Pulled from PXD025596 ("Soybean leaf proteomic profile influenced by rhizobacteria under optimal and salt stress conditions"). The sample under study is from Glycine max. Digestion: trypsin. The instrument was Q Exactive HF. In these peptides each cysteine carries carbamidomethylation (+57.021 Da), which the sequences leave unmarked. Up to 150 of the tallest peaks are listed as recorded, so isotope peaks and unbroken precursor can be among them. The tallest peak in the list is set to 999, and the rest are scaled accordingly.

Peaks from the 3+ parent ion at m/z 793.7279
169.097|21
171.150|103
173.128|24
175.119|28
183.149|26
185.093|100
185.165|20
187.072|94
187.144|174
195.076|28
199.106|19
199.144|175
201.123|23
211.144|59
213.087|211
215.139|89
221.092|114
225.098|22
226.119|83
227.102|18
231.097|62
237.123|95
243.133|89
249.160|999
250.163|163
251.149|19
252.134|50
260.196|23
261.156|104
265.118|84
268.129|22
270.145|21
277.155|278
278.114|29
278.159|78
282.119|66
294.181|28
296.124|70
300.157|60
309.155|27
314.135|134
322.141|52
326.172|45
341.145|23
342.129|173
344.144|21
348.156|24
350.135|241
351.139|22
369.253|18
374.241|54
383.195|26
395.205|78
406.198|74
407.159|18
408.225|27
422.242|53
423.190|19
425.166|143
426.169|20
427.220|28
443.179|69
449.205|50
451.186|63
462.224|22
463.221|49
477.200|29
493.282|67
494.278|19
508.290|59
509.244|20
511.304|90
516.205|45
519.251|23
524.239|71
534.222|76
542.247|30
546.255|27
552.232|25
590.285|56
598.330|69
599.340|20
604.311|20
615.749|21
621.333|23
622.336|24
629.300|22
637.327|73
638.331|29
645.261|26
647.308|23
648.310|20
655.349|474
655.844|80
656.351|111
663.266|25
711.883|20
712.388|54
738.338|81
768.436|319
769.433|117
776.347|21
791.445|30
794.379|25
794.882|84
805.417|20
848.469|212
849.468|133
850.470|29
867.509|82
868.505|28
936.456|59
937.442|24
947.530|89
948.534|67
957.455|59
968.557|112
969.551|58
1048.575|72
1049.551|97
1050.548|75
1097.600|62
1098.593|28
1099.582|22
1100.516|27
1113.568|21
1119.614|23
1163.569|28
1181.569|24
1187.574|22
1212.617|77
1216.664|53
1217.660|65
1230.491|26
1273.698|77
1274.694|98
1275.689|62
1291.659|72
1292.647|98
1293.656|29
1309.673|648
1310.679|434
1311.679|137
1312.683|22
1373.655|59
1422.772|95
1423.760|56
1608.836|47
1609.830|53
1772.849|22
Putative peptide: YIETTYGELPDETVLGSHLNK 99%
Mods: none
Monoisotopic mass: 2378.1642 Da
Error: -1.0 ppm
Bond coverage: 15 of 20
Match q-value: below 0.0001
Precursor neutral mass: 2378.162 Da
Order not fixed by the main ion series: Y1-I2, T4-Y6, G7-E8, N20-K21
Fragment matches:
ion	m/z
a2	249.160
y12	1309.673
y6	655.349
y12 isotope	1310.679
y7	768.436
b2	277.155
internal YGE	350.135
internal PD	213.087
internal PDE	342.129
a2 isotope	250.163
y12 2nd isotope	1311.679
y7 isotope	769.433
internal YG	221.092
y9	968.557
y6 isotope	656.351
y2	261.156
internal PD-CO	185.093
y12-NH3	1292.647
internal TY-CO	237.123
y13	1422.772
internal GE	187.072
y4	511.304
internal IE	243.133
internal IE-CO	215.139
internal TY	265.118
y8	867.509
b2 isotope	278.159
internal LGSH	395.205
y11	1212.617
b3	406.198
y12-H2O	1291.659
y5	598.330
internal PDET	443.179
internal GSH	282.119
internal TYGE	451.186
internal ET	231.097
y10	1097.600
internal GEL	300.157
internal LP	211.144
b5-H2O	590.285
y3	374.241
y15 isotope	1609.830
internal TYG	322.141
internal YGEL	463.221
y15	1608.836
internal LPD	326.172
internal PDETV	542.247
y12-NH3 isotope	1293.656
internal LP-CO	183.149
internal TV-CO	173.128
internal TV	201.123
y12 3rd isotope	1312.683
internal YGE isotope	351.139
internal SH	225.098
y13²⁺	711.883
y4-NH3	494.278
internal TTYG	423.190
internal HL	251.149